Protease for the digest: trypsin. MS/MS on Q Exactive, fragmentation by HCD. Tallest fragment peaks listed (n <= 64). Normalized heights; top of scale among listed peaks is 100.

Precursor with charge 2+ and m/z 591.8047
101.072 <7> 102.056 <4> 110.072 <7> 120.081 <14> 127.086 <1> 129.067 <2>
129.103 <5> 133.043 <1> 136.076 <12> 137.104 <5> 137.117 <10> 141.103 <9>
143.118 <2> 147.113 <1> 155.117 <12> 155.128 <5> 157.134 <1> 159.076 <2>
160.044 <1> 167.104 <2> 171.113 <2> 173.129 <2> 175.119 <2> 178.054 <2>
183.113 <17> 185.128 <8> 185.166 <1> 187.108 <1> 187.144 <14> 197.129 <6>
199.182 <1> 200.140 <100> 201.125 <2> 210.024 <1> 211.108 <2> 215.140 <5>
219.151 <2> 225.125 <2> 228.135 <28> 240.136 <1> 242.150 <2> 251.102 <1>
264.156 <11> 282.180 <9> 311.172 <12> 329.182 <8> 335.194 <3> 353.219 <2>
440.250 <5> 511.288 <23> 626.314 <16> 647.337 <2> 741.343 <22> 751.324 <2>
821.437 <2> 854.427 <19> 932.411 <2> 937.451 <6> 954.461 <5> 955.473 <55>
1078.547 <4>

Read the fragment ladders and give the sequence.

Neutral mass 1181.595 Da (precursor m/z 591.8047, 2+).

y series, C-terminal end first, starting from the mass of water plus a proton (19.018):
y1 185.128: +166.110 = R(+10.01)
y2 282.180: +97.052 = P
y3 353.219: +71.039 = A
y4 440.250: +87.031 = S
y5 511.288: +71.038 = A
y6 626.314: +115.026 = D
y7 741.343: +115.029 = D
y8 854.427: +113.084 = L/I
y9 955.473: +101.046 = T
Last y -> MH+ (whole peptide): 227.13 = a gap consistent with A + R, or L/I + N, or Q + V

Starting from a proton (1.007), the b series reads from the N-terminus:
b2 228.135: +227.128 = a gap consistent with A + R, or L/I + N, or Q + V
b3 329.182: +101.047 = T

Combined: (227.128 Da)TLDDASAPR[+10.0083]. These steps give only the mass of each gap. Any L could be I.

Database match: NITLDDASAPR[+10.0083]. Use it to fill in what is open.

The gap of 227.128 is NI, calculated 227.127.
Peptide mass: 1181.592 Da (calculated).

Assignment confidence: almost certain, 99%
Peak identities: y(1) +R[+10.0083] (185.128); y(2) +P (282.180); y(3) +A (353.219); y(4) +S (440.250); y(5) +A (511.288); y(6) +D (626.314); y(7) +D (741.343); y(8) +L (854.427); y(9) +T (955.473); b(2) +NI (228.135); b(3) +T (329.182); b(2)-NH3 (211.108); b(3)-H2O (311.172); a(2) (200.140); internal AS (159.076); internal IT-CO (187.144); internal IT-H2O (197.129); internal IT (215.140)